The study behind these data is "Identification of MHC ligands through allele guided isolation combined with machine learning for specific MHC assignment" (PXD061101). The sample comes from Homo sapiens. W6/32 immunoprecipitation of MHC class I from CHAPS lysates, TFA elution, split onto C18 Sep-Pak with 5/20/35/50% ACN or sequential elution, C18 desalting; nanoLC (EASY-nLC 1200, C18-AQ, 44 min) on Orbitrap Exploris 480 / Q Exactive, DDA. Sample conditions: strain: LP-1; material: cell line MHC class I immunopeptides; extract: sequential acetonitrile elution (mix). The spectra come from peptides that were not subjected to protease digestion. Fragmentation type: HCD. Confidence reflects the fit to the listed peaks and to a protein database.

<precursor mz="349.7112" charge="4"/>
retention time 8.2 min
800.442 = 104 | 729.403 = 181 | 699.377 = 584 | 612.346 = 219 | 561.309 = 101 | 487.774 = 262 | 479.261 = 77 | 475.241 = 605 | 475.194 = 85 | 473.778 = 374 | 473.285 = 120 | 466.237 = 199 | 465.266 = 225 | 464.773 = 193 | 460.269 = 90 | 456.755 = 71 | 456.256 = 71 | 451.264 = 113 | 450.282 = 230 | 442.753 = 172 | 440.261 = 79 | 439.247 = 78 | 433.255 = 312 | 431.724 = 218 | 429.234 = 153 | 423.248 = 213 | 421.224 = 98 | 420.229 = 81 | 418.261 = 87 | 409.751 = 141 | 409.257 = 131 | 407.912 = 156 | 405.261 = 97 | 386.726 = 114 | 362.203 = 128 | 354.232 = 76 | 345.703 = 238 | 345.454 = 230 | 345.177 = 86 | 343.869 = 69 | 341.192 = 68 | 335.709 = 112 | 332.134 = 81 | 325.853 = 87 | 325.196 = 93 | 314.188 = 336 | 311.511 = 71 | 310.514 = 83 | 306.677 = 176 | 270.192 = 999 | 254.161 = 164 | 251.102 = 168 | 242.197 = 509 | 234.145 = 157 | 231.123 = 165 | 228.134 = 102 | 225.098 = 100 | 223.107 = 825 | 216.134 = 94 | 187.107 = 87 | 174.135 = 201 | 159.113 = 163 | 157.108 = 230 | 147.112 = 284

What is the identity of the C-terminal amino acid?
K, lysine.

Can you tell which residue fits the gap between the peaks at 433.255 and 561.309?
The difference is 128.054, which corresponds to glutamine (Q), residue mass 128.059.

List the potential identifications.
- RIYQQKRLYK (prob. 0.98)

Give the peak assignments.
270.192 b2; 242.197 a2; 473.778 y7-NH3++; 433.255 b3; 147.112 y1; 345.703 p-NH3++++ isotope; 345.454 p-NH3++++; 409.751 y6-NH3++; 800.442 b6-NH3; 561.309 b4; 405.261 a3; 325.196 b7+++; 418.261 y6++; 354.232 y5++